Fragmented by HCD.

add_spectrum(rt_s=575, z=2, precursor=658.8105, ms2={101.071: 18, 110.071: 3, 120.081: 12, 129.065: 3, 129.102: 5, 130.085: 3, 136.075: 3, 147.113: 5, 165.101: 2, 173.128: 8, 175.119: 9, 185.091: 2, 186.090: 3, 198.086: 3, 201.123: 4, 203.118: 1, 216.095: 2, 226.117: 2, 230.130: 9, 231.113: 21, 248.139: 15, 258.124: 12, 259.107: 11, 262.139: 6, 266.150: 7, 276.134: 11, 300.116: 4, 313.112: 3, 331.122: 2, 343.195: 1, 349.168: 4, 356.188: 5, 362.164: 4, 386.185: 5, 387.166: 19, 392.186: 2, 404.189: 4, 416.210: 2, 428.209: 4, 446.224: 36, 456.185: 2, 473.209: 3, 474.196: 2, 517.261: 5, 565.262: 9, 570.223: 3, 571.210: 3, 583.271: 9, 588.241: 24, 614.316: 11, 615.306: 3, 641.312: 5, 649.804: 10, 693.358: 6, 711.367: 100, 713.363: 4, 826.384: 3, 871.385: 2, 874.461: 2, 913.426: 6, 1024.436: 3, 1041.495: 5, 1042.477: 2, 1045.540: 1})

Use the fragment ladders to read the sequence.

For the precursor at m/z 658.8105 in charge state 2+, the neutral mass is 1315.606 Da.

From a start of water plus a proton (19.018), the y ions read from the C-terminal end:
y1 147.113: +128.095 = K
y2 262.139: +115.026 = D
y3 349.168: +87.029 = S
y4 446.224: +97.056 = P
y5 517.261: +71.037 = A
y6 614.316: +97.055 = P
y7 711.367: +97.051 = P
y8 826.384: +115.017 = D
y9 913.426: +87.042 = S
y10 1041.495: +128.069 = Q
MH+ minus the last y ion: 275.12 = a gap (could be F + Q, or K + M(+15.99), in either order)

From the N-terminus, the b series, with one proton (1.007) as its origin:
b2 276.134: +275.127 = a gap (could be F + Q, or K + M(+15.99), in either order)
b3 404.189: +128.055 = Q
b? 871.385: +467.196 = a gap, left open

Together the steps give <gap 275.127>QSDPPAPSDK, with each open stretch written as its mass.

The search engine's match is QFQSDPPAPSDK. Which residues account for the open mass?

- QF: calculated 275.127, observed 275.127
Its calculated mass is 1315.604 Da, and the precursor gives 1315.606.

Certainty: 99%
Fragment matches: 711.367 (y7), 446.224 (y4), 588.241 (b5-H2O), 387.166 (b3-NH3), 101.071 (a1), 248.139 (a2), 258.124 (b2-H2O), 120.081 (F immonium), 259.107 (b2-NH3), 276.134 (b2), 614.316 (y6), 649.804 (p-H2O++), 565.262 (PPAPSD internal), 266.150 (PPA internal), 262.139 (y2), 913.426 (y9), 693.358 (y7-H2O), 517.261 (y5), 129.102 (y1-H2O), 147.113 (y1), 356.188 (y7++), 386.185 (b3-H2O), 1041.495 (y10), 300.116 (SDP internal), 349.168 (y3), 404.189 (b3), 428.209 (y4-H2O), 313.112 (QSD-H2O internal), 826.384 (y8), 130.085 (y1-NH3), 473.209 (b4-H2O), 474.196 (b4-NH3), 185.091 (PS internal), 331.122 (QSD internal), 871.385 (b8)